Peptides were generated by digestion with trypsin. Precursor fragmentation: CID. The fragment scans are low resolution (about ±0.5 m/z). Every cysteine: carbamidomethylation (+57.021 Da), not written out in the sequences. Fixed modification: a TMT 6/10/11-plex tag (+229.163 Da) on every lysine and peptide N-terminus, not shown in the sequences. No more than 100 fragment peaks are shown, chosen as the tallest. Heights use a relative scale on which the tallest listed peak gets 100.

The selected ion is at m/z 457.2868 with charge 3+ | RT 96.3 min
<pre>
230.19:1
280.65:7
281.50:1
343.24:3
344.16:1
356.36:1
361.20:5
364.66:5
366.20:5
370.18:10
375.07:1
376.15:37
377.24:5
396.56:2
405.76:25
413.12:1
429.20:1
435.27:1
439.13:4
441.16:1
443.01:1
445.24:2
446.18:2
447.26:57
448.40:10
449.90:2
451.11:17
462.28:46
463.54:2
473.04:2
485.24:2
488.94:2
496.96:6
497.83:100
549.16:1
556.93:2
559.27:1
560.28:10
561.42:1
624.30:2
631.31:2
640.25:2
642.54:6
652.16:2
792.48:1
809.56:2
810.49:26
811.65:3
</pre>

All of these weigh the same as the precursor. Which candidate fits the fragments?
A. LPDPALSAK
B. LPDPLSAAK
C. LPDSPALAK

(C)

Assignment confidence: high
Peak labels:
* 376.15 = y1 +K
* 447.26 = y2 +A
* 560.28 = y3 +L
* 280.65 = y3++
* 631.31 = y4 +A
* 364.66 = y5++ +P
* 343.24 = b1 +L
* 642.54 = b4 +PDS
* 370.18 = b5++ +P
* 810.49 = b6 +A
* 405.76 = b6++
* 462.28 = b7++ +L
* 497.83 = b8++ +A
* 624.30 = b4-H2O
* 361.20 = b5-H2O++
* 377.24 = y1 iso1
* 448.40 = y2 iso1
* 561.42 = y3 iso1
* 811.65 = b6 iso1